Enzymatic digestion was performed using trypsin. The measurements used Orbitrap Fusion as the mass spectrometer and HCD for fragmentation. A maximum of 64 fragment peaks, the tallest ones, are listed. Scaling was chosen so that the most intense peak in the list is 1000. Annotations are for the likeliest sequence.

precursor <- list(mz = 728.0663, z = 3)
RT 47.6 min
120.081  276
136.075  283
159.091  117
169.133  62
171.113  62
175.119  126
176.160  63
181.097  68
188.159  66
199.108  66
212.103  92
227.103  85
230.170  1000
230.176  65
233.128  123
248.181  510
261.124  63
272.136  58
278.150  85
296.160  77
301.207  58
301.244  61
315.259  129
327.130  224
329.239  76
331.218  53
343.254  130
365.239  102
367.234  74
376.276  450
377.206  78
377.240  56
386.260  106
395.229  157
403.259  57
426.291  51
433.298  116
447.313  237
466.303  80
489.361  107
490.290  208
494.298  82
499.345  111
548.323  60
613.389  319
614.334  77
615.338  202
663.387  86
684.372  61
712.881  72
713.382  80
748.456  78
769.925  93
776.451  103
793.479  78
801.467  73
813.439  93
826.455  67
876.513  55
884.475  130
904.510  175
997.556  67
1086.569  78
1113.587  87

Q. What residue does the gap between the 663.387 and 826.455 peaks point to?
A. The residue mass of tyrosine (Y) is 163.063, which matches the gap of 163.068.

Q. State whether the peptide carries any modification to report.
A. Yes. Reportable: a TMT 6/10/11-plex tag on the N-terminus, oxidation on M1 and a TMT 6/10/11-plex tag on K15.

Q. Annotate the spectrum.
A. y1 at 376.28, y2 at 447.31, y4 at 663.39, y5 at 826.46, y7 at 1086.57, b1 at 377.21, b2 at 490.29, b5 at 813.44, b6 at 884.48, b7 at 997.56, b2-CH4SO at 426.29, imm Y at 136.08, intact tag at 230.17

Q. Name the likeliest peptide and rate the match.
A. [TMT6plex]-M[Oxidation]LPPEALVPYYTDAK[TMT6plex] (prob. 0.99)

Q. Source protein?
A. Large ribosomal subunit protein uL15m (Mrpl15, A6JFJ5), residues 203 to 217.

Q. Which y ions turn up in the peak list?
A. y1, y2, y4, y5 and y7.

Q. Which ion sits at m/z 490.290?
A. m/z 490.290 is due to b2, that is, the first 2 residues (ML), charge 1+.

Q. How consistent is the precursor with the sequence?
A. Compared with the calculated m/z (728.0672), the error amounts to -1.2 ppm.